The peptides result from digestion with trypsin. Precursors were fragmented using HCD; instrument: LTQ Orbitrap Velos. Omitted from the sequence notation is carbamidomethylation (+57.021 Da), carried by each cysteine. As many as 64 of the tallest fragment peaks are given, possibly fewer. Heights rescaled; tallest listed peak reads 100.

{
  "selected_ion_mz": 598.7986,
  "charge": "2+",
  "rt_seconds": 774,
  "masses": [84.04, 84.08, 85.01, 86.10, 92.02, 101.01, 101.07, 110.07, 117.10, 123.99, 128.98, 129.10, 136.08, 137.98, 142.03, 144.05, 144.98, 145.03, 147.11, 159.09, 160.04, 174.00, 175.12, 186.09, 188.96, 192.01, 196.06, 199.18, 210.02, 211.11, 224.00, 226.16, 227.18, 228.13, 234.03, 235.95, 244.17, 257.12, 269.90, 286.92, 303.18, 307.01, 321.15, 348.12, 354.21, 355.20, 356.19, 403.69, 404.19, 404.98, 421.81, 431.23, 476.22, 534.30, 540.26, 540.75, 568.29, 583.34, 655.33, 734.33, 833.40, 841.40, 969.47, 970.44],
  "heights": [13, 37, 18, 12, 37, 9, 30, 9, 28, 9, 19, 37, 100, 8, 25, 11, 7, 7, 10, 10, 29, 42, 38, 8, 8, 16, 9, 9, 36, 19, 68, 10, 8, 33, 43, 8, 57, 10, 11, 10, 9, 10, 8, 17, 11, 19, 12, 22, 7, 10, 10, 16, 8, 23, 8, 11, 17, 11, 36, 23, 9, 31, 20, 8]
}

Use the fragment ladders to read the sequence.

Precursor neutral mass is 1195.583 Da (m/z 598.7986, charge state 2+).

The y ladder begins at 19.018 (water plus a proton) and is read from the C-terminus:
y1 175.12: +156.10 = R
y2 303.18: +128.06 = Q
y3 431.23: +128.05 = Q
y4 568.29: +137.06 = H
y5 655.33: +87.04 = S
y6 841.40: +186.07 = W
y7 969.47: +128.07 = Q
Step from the last y ion to MH+: 227.12 = a mass that would fit A + R, or L/I + N, or Q + V

b ladder, starting at 1.007 for a proton, read from the N-terminus:
b2 228.13: +227.12 = a mass that would fit A + R, or L/I + N, or Q + V
b3 356.19: +128.06 = Q

Partial sequence: <227.12>QWSHQQR.

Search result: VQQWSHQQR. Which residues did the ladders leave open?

227.12: VQ, 227.127 by calculation
Peptide mass: 1195.585 Da (calculated).

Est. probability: 99%
What each peak is: immonium Q-NH3 84.04 | immonium Q 101.07 | immonium H 110.07 | immonium W 159.09 | y1 175.12 | b2-NH3 211.11 | b2 228.13 | y2 303.18 | b3 356.19 | y3 431.23 | y8-H2O(2+) 540.26 | y8-NH3(2+) 540.75 | y4 568.29 | y5 655.33 | y6 841.40 | y7 969.47